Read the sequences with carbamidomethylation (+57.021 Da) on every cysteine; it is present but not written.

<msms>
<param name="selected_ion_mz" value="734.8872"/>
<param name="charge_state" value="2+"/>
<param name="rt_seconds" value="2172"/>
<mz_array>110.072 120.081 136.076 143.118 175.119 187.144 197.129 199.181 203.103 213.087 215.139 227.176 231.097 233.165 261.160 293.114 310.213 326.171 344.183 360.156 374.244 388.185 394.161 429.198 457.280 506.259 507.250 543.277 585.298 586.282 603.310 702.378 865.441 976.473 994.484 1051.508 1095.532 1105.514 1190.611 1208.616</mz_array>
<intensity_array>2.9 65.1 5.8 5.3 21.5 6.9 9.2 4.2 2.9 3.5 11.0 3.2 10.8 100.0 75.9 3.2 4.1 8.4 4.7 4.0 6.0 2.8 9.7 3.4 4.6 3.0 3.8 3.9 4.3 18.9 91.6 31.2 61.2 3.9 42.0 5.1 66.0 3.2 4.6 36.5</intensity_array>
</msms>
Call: FLLTEYVPTTER
Probability correct: 99%
Calculated mass: 1467.7609 Da
Error: -0.7 ppm
Intensity explained: 96%
Observed mass: 1467.760 Da
Residues the ladder does not order: F1-L2, T9-E11
Peaks accounted for:
  120.08 immonium F
  136.08 immonium Y
  175.12 y1
  187.14 int LT-CO
  197.13 int VP
  199.18 int LL-CO
  203.10 int TT
  213.09 int TE-H2O
  215.14 int LT
  227.18 int LL
  231.10 int TE
  233.17 a2
  261.16 b2
  293.11 int EY
  326.17 int LTE-H2O
  344.18 int LTE
  374.24 b3
  388.19 y3-NH3
  394.16 int TEY
  429.20 int PTTE
  457.28 b4-H2O
  506.26 y4
  585.30 y5-H2O
  586.28 y5-NH3
  603.31 y5
  702.38 y6
  865.44 y7
  976.47 y8-H2O
  994.48 y8
  1095.53 y9
  1190.61 y10-H2O
  1208.62 y10

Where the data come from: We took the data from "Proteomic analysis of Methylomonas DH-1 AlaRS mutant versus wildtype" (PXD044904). Species of origin: Methylomonas sp. The study asks why a single-point mutation (L219M) in alanyl-tRNA synthetase raises lactate tolerance in the methanotroph Methylomonas sp. DH-1. Whole-cell proteomes of strains carrying wild-type AlaRS or AlaRS L219M were compared under normal growth and lactate stress. Experimental condition: strain: DH-1; material: cells; medium: nitrate mineral salts medium with 20% methane. Proteolytic enzyme: trypsin. The instrument in this experiment was Q Exactive Plus; ions were fragmented by HCD.